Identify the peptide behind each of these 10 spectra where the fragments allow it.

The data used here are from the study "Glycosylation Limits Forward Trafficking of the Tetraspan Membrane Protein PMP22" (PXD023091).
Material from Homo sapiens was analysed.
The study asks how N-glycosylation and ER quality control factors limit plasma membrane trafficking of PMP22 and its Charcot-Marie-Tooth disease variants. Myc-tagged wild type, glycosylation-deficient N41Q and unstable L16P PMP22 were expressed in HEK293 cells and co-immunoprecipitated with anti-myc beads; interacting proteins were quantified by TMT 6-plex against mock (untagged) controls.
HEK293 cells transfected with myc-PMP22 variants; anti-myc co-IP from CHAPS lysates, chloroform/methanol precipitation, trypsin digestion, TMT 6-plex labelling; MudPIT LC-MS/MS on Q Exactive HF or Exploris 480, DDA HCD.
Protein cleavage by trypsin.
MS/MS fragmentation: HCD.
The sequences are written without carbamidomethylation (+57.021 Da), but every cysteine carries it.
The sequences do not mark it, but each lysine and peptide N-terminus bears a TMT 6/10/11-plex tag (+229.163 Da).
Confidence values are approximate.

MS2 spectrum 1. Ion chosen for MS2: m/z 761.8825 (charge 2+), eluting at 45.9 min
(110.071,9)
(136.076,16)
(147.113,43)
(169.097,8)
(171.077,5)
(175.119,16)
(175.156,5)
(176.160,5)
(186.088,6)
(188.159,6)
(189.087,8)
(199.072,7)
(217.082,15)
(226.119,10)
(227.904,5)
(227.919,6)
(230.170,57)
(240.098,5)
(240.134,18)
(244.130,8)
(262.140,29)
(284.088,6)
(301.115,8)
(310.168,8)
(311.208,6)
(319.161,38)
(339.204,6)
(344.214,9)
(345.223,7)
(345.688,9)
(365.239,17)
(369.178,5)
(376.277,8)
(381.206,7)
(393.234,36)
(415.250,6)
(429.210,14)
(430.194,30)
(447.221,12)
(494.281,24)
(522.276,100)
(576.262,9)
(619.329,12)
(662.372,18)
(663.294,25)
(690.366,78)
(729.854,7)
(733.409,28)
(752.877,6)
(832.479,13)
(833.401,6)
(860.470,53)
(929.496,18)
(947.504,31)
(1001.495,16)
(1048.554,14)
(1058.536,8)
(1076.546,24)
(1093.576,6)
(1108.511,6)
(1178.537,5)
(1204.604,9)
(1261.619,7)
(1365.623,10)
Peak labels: -
Assignment: unidentified

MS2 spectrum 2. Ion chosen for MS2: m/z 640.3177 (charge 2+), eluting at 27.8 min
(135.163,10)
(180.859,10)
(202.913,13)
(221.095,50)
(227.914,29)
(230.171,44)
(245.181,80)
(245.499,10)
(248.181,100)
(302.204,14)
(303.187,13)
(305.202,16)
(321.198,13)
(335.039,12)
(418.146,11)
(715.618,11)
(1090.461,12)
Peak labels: -
Assignment: not identified

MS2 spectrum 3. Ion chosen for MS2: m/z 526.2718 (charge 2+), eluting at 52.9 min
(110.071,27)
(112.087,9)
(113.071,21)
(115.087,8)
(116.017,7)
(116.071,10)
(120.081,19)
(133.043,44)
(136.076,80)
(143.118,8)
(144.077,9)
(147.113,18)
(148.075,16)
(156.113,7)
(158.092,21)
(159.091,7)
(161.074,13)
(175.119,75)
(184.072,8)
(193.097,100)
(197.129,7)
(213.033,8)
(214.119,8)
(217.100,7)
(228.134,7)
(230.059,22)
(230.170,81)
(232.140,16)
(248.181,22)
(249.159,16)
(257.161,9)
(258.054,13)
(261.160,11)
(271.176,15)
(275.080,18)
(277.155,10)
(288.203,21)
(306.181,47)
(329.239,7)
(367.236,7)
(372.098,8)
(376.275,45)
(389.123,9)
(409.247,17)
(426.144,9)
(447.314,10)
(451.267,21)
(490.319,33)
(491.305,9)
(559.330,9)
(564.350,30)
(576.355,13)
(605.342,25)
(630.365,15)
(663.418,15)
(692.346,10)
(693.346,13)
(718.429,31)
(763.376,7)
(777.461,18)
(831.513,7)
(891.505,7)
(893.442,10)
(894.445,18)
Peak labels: -
Assignment: no reliable match

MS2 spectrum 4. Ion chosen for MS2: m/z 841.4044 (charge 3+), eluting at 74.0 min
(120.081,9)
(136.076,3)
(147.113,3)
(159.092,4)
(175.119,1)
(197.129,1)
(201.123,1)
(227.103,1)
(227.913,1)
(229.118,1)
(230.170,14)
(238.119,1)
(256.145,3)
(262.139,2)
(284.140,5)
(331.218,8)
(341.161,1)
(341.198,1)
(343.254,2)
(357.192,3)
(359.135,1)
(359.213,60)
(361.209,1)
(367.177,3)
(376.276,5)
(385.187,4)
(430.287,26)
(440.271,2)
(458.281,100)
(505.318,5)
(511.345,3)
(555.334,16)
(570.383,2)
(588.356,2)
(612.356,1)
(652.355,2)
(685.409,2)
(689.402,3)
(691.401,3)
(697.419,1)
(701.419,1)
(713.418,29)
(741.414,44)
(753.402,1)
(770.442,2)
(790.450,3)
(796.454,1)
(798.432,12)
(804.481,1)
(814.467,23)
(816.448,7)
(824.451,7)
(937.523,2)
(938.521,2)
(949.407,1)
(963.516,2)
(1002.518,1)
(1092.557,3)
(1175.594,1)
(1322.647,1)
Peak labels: -
Assignment: none found

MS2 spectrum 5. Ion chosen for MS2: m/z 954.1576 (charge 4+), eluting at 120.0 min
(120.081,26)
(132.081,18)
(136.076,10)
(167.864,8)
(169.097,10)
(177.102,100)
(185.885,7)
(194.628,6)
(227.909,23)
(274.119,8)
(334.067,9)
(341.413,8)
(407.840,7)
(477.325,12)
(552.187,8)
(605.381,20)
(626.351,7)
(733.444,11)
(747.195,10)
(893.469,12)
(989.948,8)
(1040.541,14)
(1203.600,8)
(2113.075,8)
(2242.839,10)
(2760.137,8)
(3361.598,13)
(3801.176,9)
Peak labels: -
Assignment: unknown

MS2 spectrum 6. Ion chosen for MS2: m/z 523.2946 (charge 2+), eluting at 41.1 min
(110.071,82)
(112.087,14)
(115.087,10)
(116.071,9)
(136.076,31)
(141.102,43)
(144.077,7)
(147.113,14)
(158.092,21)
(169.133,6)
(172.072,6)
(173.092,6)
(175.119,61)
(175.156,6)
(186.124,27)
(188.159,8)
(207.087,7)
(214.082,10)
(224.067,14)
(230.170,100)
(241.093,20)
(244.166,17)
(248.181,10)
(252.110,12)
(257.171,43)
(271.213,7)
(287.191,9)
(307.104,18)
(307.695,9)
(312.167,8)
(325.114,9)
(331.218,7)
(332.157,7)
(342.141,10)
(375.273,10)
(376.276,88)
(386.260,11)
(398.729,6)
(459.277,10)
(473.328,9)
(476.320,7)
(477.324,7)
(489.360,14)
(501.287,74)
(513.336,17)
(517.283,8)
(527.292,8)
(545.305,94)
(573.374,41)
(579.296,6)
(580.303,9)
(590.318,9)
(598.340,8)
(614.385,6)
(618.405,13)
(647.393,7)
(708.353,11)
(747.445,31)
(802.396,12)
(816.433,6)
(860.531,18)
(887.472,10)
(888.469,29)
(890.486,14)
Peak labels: 112.087: imm(R-NH3) | 158.092: y1-NH3 | 175.119: y1 | 230.170: intact tag | 287.191: b1 | 332.157: y3-NH3 | 386.260: b2 | 501.287: b3 | 527.292: y5-H2O | 545.305: y5 | 598.340: b4
Assignment: GVDPVSSR
Match probability: 0.65
Could also be: none in contention

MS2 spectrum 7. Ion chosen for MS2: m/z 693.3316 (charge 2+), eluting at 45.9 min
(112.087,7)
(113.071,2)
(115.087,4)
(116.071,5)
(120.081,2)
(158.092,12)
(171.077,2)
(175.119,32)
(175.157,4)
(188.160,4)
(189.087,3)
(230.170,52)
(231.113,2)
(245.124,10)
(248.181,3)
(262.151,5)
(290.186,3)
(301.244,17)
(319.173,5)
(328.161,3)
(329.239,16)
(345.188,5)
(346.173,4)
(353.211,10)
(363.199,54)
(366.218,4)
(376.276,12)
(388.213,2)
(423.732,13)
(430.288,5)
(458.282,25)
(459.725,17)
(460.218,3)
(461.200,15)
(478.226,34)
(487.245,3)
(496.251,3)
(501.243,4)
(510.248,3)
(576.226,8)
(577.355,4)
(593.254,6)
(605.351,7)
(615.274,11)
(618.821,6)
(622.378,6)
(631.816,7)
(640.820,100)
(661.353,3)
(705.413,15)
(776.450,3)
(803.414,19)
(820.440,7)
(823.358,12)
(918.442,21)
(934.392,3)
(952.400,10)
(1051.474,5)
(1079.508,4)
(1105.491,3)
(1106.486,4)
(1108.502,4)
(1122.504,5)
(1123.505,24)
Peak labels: -
Assignment: none found

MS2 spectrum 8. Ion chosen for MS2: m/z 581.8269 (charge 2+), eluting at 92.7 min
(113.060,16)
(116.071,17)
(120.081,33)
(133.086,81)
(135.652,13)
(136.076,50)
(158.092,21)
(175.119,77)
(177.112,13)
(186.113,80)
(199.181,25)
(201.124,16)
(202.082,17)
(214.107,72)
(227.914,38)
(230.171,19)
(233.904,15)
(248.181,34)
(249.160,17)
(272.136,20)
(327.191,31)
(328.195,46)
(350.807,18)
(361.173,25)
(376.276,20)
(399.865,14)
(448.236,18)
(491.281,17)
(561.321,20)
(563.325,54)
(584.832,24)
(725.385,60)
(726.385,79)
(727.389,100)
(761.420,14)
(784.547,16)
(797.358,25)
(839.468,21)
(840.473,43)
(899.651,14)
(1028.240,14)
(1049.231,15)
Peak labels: -
Assignment: not identified

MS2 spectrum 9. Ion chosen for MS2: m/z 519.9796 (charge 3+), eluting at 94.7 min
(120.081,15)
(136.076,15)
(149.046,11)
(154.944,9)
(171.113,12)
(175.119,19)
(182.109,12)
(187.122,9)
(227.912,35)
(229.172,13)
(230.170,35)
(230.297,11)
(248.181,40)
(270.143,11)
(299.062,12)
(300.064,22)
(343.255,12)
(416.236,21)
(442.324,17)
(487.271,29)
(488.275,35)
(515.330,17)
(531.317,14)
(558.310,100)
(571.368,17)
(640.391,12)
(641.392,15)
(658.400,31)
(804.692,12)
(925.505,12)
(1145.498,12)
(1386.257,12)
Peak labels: -
Assignment: no confident match

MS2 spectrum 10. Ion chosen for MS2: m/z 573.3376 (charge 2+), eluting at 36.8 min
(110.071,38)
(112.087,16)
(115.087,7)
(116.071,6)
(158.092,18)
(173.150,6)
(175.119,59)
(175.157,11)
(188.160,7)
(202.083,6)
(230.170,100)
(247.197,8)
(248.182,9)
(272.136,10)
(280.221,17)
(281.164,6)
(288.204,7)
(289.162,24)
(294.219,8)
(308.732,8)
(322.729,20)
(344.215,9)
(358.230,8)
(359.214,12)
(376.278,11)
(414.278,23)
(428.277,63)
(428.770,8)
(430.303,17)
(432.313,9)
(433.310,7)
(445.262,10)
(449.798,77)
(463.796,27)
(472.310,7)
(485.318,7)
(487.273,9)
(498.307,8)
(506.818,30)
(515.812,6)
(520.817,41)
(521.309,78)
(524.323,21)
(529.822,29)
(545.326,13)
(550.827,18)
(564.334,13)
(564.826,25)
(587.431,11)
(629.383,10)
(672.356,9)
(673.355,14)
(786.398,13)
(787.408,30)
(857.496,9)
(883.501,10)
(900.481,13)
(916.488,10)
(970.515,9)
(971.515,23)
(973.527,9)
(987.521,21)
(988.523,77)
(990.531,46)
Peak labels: -
Assignment: no confident match